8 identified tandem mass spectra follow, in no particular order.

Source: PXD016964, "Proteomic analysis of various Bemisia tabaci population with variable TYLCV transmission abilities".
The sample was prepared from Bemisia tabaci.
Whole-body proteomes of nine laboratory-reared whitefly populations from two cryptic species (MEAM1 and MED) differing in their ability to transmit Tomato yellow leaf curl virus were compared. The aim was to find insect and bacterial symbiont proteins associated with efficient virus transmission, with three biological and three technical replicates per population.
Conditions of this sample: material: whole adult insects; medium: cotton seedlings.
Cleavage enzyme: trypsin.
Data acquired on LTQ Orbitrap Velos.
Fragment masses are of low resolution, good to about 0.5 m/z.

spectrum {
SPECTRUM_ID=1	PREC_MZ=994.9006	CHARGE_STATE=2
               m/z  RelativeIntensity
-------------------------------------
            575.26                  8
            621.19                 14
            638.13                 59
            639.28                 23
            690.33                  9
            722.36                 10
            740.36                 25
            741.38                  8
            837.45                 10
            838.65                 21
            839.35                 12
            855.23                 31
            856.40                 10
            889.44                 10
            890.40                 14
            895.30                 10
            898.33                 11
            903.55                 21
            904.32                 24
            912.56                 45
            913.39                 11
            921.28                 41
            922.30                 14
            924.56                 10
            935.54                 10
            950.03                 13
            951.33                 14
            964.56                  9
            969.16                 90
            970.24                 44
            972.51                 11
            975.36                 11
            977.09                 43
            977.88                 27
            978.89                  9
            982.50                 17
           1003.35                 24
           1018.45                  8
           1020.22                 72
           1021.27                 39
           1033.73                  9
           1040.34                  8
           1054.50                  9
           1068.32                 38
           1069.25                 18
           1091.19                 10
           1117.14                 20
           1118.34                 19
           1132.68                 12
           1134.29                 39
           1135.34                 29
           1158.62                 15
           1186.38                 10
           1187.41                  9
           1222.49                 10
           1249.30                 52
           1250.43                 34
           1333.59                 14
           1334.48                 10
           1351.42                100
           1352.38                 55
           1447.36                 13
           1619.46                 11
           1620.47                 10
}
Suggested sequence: C[Methylthio]PNNYPWVNDPTGDGFF (high, 90%)
PTMs: methylthio (MMTS) blocking on C1
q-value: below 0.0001
Assigned peaks: 638.13 [b(5)] | 639.28 [b(5) 13C] | 855.23 [y(8)] | 856.40 [y(8) 13C] | 921.28 [b(7)] | 922.30 [b(7) 13C] | 969.16 [y(9)] | 970.24 [y(9) 13C] | 1020.22 [b(8)] | 1021.27 [b(8) 13C] | 1068.32 [y(10)] | 1069.25 [y(10) 13C] | 1134.29 [b(9)] | 1135.34 [b(9) 13C] | 1249.30 [b(10)] | 1250.43 [b(10) 13C] | 1351.42 [y(12)] | 1352.38 [y(12) 13C] | 1447.36 [b(12)] | 1619.46 [b(14)] | 1620.47 [b(14) 13C]

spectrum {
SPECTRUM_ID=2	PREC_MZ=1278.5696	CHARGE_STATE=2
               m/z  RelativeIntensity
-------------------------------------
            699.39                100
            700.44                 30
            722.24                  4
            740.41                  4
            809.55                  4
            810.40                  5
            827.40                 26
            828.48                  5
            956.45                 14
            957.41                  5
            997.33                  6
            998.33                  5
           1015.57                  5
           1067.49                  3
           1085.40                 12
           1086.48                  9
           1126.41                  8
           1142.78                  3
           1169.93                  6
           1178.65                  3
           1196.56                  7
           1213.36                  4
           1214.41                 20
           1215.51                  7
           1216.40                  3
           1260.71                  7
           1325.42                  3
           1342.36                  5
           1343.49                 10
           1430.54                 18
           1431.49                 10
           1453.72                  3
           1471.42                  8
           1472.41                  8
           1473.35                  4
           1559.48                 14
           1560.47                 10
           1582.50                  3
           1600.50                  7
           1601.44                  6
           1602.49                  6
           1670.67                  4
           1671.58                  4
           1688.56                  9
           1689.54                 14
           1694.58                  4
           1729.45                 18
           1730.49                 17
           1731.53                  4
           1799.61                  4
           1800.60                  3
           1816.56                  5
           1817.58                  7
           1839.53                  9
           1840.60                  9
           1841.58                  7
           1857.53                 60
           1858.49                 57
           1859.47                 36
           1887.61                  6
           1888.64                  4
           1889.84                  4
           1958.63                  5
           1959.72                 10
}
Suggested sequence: AEYYAAAQEESEEEEQPQLVSR (very high, 99%)
PTMs: none
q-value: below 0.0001
Assigned peaks: 699.39 [y(6)] | 700.44 [y(6) 13C] | 722.24 [b(7)-H2O] | 810.40 [y(7)-NH3] | 827.40 [y(7)] | 828.48 [y(7) 13C] | 956.45 [y(8)] | 957.41 [y(8) 13C] | 997.33 [b(9)] | 1015.57 [y(18)²⁺] | 1067.49 [y(9)-H2O] | 1085.40 [y(9)] | 1086.48 [y(9) 13C] | 1126.41 [b(10)] | 1178.65 [y(20)²⁺] | 1213.36 [b(11)] | 1214.41 [y(10)] | 1215.51 [y(10) 13C] | 1342.36 [b(12)] | 1343.49 [y(11)] | 1430.54 [y(12)] | 1431.49 [y(12) 13C] | 1471.42 [b(13)] | 1472.41 [b(13) 13C] | 1559.48 [y(13)] | 1560.47 [y(13) 13C] | 1582.50 [b(14)-H2O] | 1600.50 [b(14)] | 1601.44 [b(14) 13C] | 1670.67 [y(14)-H2O] | 1688.56 [y(14)] | 1729.45 [b(15)] | 1730.49 [b(15) 13C] | 1799.61 [y(15)-NH3] | 1800.60 [y(15)-NH3 13C] | 1816.56 [y(15)] | 1817.58 [y(15) 13C] | 1839.53 [b(16)-H2O] | 1857.53 [b(16)] | 1858.49 [b(16) 13C] | 1887.61 [y(16)] | 1888.64 [y(16) 13C] | 1958.63 [y(17)]

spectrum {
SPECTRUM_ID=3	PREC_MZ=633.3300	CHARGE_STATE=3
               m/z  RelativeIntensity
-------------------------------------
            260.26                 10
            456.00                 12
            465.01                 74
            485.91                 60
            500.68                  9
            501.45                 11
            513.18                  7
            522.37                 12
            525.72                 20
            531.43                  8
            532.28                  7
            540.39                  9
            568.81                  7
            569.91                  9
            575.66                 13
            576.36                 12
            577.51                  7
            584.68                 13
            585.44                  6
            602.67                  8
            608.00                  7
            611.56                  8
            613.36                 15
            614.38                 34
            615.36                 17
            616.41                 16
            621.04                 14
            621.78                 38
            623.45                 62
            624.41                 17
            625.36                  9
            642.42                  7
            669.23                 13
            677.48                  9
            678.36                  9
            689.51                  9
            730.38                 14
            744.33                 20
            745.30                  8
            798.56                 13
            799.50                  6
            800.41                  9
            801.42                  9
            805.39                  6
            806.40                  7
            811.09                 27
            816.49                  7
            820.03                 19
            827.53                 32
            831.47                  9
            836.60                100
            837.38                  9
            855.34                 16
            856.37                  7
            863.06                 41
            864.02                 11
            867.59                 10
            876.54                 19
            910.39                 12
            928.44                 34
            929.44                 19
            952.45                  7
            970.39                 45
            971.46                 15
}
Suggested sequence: LIGRDWNDPTVQQDIK (high, 90%)
PTMs: none
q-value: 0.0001
Assigned peaks: 260.26 [y(2)] | 465.01 [y(8)²⁺] | 485.91 [b(8)²⁺] | 513.18 [y(9)-H2O²⁺] | 522.37 [y(9)²⁺] | 584.68 [b(10)²⁺] | 613.36 [y(5)-H2O] | 689.51 [b(12)-H2O²⁺] | 730.38 [y(6)] | 820.03 [b(14)²⁺] | 831.47 [y(7)] | 836.60 [y(14)²⁺] | 855.34 [b(7)] | 856.37 [b(7) 13C] | 867.59 [b(15)-H2O²⁺] | 876.54 [b(15)²⁺] | 928.44 [y(8)] | 929.44 [y(8) 13C] | 952.45 [b(8)-H2O] | 970.39 [b(8)] | 971.46 [b(8) 13C]

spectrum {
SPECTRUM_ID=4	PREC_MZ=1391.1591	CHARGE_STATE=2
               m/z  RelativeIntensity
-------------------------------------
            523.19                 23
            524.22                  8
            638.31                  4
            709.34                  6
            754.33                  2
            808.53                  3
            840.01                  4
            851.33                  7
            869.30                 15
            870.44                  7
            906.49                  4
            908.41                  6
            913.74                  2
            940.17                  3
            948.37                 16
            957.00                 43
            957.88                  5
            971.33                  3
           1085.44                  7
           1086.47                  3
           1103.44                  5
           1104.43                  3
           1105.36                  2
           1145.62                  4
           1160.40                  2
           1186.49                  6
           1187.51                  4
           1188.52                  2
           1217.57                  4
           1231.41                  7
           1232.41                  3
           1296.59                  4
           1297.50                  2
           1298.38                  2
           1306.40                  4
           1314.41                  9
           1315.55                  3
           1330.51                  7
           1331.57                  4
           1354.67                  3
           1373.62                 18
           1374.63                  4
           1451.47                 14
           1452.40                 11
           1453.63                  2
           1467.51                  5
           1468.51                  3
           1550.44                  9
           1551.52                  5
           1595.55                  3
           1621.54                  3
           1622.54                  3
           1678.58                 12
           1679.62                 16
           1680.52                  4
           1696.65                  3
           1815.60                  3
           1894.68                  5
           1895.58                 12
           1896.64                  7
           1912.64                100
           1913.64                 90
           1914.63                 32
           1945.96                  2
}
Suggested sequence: IGSFSYVDPHGAVHQTNYVADGAGYR (very high, 99%)
PTMs: none
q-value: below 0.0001
Assigned peaks: 523.19 [y(5)] | 524.22 [y(5) 13C] | 638.31 [y(6)] | 709.34 [y(7)] | 754.33 [b(7)] | 851.33 [b(8)-H2O] | 869.30 [b(8)] | 870.44 [b(8) 13C] | 908.41 [y(17)²⁺] | 948.37 [b(9)-H2O] | 957.00 [y(18)²⁺] | 971.33 [y(9)] | 1103.44 [b(10)] | 1104.43 [b(10) 13C] | 1145.62 [y(21)²⁺] | 1160.40 [b(11)] | 1186.49 [y(11)] | 1187.51 [y(11) 13C] | 1231.41 [b(12)] | 1232.41 [b(12) 13C] | 1296.59 [y(12)-H2O] | 1314.41 [y(12)] | 1315.55 [y(12) 13C] | 1330.51 [b(13)] | 1331.57 [b(13) 13C] | 1451.47 [y(13)] | 1452.40 [y(13) 13C] | 1467.51 [b(14)] | 1468.51 [b(14) 13C] | 1550.44 [y(14)] | 1551.52 [y(14) 13C] | 1595.55 [b(15)] | 1621.54 [y(15)] | 1622.54 [y(15) 13C] | 1678.58 [y(16)] | 1679.62 [b(16)-NH3] | 1680.52 [b(16)-NH3 13C] | 1696.65 [b(16)] | 1815.60 [y(17)] | 1894.68 [y(18)-H2O] | 1895.58 [y(18)-NH3] | 1896.64 [y(18)-NH3 13C] | 1912.64 [y(18)] | 1913.64 [y(18) 13C]

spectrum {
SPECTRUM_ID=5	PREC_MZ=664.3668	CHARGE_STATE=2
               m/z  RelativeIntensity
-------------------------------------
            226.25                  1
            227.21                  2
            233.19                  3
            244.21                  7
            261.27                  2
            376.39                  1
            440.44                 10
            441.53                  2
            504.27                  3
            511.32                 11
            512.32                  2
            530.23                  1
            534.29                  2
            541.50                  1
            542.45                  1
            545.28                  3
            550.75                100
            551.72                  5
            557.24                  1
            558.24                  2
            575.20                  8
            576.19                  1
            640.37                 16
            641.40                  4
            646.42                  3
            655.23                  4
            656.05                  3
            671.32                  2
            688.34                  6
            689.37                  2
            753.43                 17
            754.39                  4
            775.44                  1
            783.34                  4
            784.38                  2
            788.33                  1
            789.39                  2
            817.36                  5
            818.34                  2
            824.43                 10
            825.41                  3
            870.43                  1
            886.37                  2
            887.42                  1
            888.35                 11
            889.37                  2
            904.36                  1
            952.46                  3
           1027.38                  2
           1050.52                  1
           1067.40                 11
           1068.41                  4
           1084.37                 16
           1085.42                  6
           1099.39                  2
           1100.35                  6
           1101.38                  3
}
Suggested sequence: FIDQAIEAPVPK (very high, 99%)
PTMs: none
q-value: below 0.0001
Assigned peaks: 233.19 [a(2)] | 244.21 [y(2)] | 440.44 [y(4)] | 441.53 [y(4) 13C] | 504.27 [b(4)] | 511.32 [y(5)] | 512.32 [y(5) 13C] | 558.24 [b(5)-NH3] | 575.20 [b(5)] | 576.19 [b(5) 13C] | 640.37 [y(6)] | 641.40 [y(6) 13C] | 655.23 [precursor-H2O²⁺] | 688.34 [b(6)] | 689.37 [b(6) 13C] | 753.43 [y(7)] | 754.39 [y(7) 13C] | 817.36 [b(7)] | 818.34 [b(7) 13C] | 824.43 [y(8)] | 825.41 [y(8) 13C] | 888.35 [b(8)] | 889.37 [b(8) 13C] | 952.46 [y(9)] | 1067.40 [y(10)] | 1068.41 [y(10) 13C] | 1084.37 [b(10)] | 1085.42 [b(10) 13C]

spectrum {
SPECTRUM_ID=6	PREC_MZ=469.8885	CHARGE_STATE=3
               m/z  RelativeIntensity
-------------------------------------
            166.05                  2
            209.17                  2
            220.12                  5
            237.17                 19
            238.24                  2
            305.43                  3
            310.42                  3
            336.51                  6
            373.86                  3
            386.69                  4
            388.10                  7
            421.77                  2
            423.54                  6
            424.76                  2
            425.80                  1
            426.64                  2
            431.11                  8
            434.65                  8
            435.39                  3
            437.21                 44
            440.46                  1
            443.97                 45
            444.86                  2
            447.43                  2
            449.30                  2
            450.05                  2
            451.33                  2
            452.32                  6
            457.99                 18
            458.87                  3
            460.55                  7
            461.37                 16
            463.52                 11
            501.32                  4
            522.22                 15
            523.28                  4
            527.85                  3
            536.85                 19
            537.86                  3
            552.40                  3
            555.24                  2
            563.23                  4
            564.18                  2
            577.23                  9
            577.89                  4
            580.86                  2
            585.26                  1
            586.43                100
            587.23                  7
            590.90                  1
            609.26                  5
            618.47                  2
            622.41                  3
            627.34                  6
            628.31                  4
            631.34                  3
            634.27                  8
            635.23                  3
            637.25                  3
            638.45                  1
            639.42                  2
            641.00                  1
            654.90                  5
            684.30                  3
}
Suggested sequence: VHVADDHAEEGTK (very high, 99%)
PTMs: none
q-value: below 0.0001
Assigned peaks: 237.17 [b(2)] | 437.21 [y(12)³⁺] | 443.97 [y(8)²⁺] | 501.32 [y(9)²⁺] | 522.22 [b(5)] | 523.28 [b(5) 13C] | 536.85 [y(10)²⁺] | 563.23 [y(5)] | 564.18 [y(5) 13C] | 577.23 [y(11)-H2O²⁺] | 586.43 [y(11)²⁺] | 634.27 [y(6)] | 635.23 [y(6) 13C] | 637.25 [b(6)] | 654.90 [y(12)²⁺]

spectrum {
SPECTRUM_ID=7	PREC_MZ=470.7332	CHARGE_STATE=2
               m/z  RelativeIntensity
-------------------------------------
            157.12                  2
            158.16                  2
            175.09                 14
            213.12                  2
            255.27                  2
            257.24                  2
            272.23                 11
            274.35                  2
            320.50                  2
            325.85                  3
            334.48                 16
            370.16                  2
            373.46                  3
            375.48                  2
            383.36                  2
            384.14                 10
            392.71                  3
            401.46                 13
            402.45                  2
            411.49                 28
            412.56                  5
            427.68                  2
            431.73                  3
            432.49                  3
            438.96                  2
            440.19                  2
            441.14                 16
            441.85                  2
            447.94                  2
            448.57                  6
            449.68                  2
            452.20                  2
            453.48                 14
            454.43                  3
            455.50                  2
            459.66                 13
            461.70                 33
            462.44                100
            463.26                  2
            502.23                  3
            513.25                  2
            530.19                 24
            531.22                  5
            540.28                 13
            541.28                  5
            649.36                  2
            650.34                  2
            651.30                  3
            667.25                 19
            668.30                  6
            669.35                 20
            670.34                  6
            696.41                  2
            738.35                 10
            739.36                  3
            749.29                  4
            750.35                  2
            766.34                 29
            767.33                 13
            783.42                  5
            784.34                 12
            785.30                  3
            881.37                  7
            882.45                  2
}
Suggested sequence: RDEEHVR (very high, 99%)
PTMs: none
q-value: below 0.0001
Assigned peaks: 157.12 [y(1)-H2O] | 175.09 [y(1)] | 272.23 [b(2)] | 384.14 [b(3)-NH3] | 392.71 [y(6)²⁺] | 461.70 [precursor-H2O²⁺] | 502.23 [a(4)] | 513.25 [b(4)-NH3] | 530.19 [b(4)] | 531.22 [b(4) 13C] | 540.28 [y(4)] | 541.28 [y(4) 13C] | 651.30 [y(5)-H2O] | 667.25 [b(5)] | 668.30 [b(5) 13C] | 669.35 [y(5)] | 670.34 [y(5) 13C] | 738.35 [a(6)] | 749.29 [b(6)-NH3] | 750.35 [b(6)-NH3 13C] | 766.34 [b(6)] | 784.34 [y(6)] | 785.30 [y(6) 13C]

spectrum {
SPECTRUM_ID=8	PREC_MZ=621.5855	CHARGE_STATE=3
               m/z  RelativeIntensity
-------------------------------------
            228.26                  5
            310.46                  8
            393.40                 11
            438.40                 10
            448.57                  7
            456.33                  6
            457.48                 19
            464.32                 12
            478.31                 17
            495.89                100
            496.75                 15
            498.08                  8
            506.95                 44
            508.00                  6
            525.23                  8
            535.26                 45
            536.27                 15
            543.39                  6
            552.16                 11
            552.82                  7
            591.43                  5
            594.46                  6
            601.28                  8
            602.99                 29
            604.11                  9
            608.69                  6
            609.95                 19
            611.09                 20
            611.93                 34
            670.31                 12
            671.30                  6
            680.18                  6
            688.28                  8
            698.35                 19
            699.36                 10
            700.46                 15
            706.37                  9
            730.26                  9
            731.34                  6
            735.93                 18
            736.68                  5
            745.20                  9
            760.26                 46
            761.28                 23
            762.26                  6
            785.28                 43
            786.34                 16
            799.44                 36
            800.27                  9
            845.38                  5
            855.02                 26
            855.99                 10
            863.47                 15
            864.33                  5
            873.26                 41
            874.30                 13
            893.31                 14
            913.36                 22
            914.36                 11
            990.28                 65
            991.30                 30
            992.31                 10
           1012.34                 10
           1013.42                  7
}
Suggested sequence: HQSNSGC[Methylthio]LPYEHAPC[Methylthio]K (very high, 99%)
PTMs: methylthio (MMTS) blocking on C7 and methylthio (MMTS) blocking on C15
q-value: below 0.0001
Assigned peaks: 464.32 [y(4)] | 495.89 [y(8)²⁺] | 543.39 [y(9)-H2O²⁺] | 552.16 [y(9)²⁺] | 601.28 [y(5)] | 611.09 [b(6)] | 700.46 [b(12)²⁺] | 730.26 [y(6)] | 735.93 [b(13)²⁺] | 760.26 [b(7)] | 761.28 [b(7) 13C] | 799.44 [y(14)²⁺] | 863.47 [y(15)²⁺] | 873.26 [b(8)] | 874.30 [b(8) 13C] | 893.31 [y(7)] | 990.28 [y(8)] | 991.30 [y(8) 13C]